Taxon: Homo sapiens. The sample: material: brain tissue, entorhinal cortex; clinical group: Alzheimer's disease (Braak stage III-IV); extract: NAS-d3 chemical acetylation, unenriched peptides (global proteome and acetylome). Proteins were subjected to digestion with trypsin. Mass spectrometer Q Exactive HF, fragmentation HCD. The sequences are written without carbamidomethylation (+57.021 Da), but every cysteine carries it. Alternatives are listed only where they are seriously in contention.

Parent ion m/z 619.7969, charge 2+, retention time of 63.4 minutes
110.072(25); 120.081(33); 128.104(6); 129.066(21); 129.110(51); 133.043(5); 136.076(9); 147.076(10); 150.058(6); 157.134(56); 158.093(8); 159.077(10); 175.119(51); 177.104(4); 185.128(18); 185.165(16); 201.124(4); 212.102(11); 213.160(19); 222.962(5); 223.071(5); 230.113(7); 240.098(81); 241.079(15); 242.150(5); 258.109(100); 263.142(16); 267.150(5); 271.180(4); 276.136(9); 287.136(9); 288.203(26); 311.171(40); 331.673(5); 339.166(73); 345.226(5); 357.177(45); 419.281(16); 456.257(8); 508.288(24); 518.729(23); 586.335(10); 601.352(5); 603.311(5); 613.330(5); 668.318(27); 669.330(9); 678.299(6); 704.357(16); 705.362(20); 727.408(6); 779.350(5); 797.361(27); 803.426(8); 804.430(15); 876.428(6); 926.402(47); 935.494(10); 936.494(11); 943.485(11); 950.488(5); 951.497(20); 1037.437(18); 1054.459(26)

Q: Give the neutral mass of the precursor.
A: Subtract 1.00728 from the m/z and multiply the result by 2: 1237.579 Da.

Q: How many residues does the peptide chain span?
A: A total of 10 residues.

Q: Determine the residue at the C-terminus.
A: R, that is, arginine.

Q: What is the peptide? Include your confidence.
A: ALQEECGYLR, secure, 99%

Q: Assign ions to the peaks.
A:
- a_2+, 157.134
- y_1+, 175.119
- y_7+, 926.402
- y_6+, 797.361
- y_5+, 668.318
- y_2+, 288.203
- y_8+, 1054.459
- y_4+, 508.288
- y_8-H2O++, 518.729
- y_8-NH3+, 1037.437
- b_2+, 185.128
- Imm-Y, 136.076
- y_1-NH3+, 158.093
- y_6-H2O+, 779.350
- Imm-C(cam), 133.043

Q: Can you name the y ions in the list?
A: y1, y2, y4, y5, y6, y7 and y8.